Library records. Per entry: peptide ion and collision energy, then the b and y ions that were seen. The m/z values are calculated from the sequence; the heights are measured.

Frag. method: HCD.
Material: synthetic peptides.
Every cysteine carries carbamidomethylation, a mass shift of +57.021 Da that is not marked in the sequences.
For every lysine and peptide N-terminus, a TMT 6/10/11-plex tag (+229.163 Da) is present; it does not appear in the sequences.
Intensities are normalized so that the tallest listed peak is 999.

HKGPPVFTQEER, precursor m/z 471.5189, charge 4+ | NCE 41
175.119 100 [y1] / 184.118 100 [b1^2] / 242.167 30 [b2^3] /
261.174 140 [b3^3] / 293.525 60 [b4^3] / 304.162 90 [y2] /
362.747 90 [b2^2] / 367.229 40 [b1] / 391.258 999 [b3^2] /
433.204 50 [y3] / 439.784 80 [b4^2] / 488.311 20 [b5^2] /
537.845 80 [b6^2] / 561.263 70 [y4] / 662.310 100 [y5] /
809.379 60 [y6]

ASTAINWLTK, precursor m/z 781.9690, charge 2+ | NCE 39
301.207 679 [b1] / 376.276 929 [y1] / 388.239 430 [b2] /
477.323 869 [y2] / 489.287 539 [b3] / 560.324 999 [b4] /
590.407 430 [y3] / 673.408 500 [b5] / 776.487 240 [y4] /
787.451 659 [b6] / 890.530 310 [y5] / 973.530 240 [b7] /
1003.614 110 [y6] / 1074.651 80 [y7] / 1086.615 120 [b8] /
1175.699 40 [y8] / 1187.662 50 [b9] / 1262.731 70 [y9]

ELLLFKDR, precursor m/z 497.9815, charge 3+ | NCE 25
175.119 649 [y1] / 290.146 10 [y2] / 359.213 30 [b1] /
397.740 20 [y4^2] / 454.282 20 [y5^2] / 472.297 30 [b2] /
510.824 10 [y6^2] / 567.366 50 [y7^2] / 585.381 60 [b3] /
601.899 60 [b6^2] / 659.413 999 [b7^2] / 698.465 40 [b4]

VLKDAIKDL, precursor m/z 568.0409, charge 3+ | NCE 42
132.102 10 [y1] / 247.129 10 [y2] / 329.239 579 [b1] /
400.294 110 [b3^2] / 442.323 190 [b2] / 457.807 999 [b4^2] /
493.326 290 [b5^2] / 549.868 150 [b6^2] / 604.387 250 [y3] /
630.900 120 [y7^2] / 687.442 200 [y8^2] / 717.471 200 [y4] /
788.508 260 [y5] / 799.581 10 [b3] / 903.535 100 [y6] /
914.608 80 [b4] / 985.645 40 [b5] / 1098.729 30 [b6] /
1260.793 30 [y7]

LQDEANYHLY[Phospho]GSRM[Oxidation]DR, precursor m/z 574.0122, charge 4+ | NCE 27
175.119 330 [y1] / 343.254 110 [b1] / 410.841 410 [y9^3] /
465.195 250 [y10^3] / 471.313 200 [b2] / 490.686 230 [y7^2] /
503.210 260 [y11^3] / 526.889 579 [y12^3] / 547.228 679 [y8^2] /
569.903 450 [y13^3] / 586.340 839 [b3] / 600.796 160 [b8^2] /
608.245 70 [y14^3] / 615.758 999 [y9^2] / 657.338 80 [b9^2] /
668.634 50 [b14^3] / 697.290 360 [y10^2] / 706.977 350 [b15^3] /
715.382 599 [b4] / 754.311 410 [y11^2] / 786.419 250 [b5] /
789.830 190 [y12^2] / 900.462 400 [b6] / 1063.526 130 [b7]

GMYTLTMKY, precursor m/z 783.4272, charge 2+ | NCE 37
182.081 70 [y1] / 287.192 500 [b1] / 418.232 719 [b2] /
539.339 699 [y2] / 581.295 619 [b3] / 670.380 609 [y3] /
682.343 989 [b4] / 692.890 490 [b8^2] / 771.427 829 [y4] /
795.427 909 [b5] / 884.511 490 [y5] / 896.475 999 [b6] /
985.559 599 [y6] / 1027.515 490 [b7] / 1148.622 330 [y7] /
1279.663 190 [y8]

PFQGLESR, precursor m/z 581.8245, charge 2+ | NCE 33
175.119 220 [y1] / 262.151 999 [y2] / 327.223 10 [b1] /
391.194 20 [y3] / 474.291 90 [b2] / 504.278 10 [y4] /
561.299 110 [y5] / 602.350 120 [b3] / 659.371 180 [b4] /
689.358 50 [y6] / 772.456 170 [b5] / 836.426 60 [y7] /
901.498 529 [b6] / 988.530 120 [b7]

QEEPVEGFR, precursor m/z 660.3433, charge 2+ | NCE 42
175.119 609 [y1] / 322.187 60 [y2] / 358.229 430 [b1] /
379.209 759 [y3] / 487.271 539 [b2] / 508.251 90 [y4] /
607.320 30 [y5] / 616.314 999 [b3] / 704.373 769 [y6] /
713.367 190 [b4] / 812.435 220 [b5] / 833.415 210 [y7] /
941.478 140 [b6] / 962.458 160 [y8] / 998.499 120 [b7]

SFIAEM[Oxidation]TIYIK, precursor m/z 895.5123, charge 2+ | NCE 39
317.202 599 [b1] / 376.276 999 [y1] / 464.271 779 [b2] /
489.360 400 [y2] / 577.355 579 [b3] / 648.392 390 [b4] /
652.423 460 [y3] / 765.507 270 [y4] / 777.434 380 [b5] /
866.555 120 [y5] / 924.470 20 [b6] / 1025.517 40 [b7] /
1138.602 20 [b8]

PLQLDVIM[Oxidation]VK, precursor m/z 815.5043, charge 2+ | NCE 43
327.223 60 [b1] / 376.276 669 [y1] / 440.307 589 [b2] /
475.344 280 [y2] / 568.366 659 [b3] / 622.380 30 [y3] /
681.450 170 [b4] / 735.464 20 [y4] / 796.477 999 [b5] /
834.532 10 [y5] / 895.545 360 [b6] / 1008.629 170 [b7] /
1155.665 10 [b8]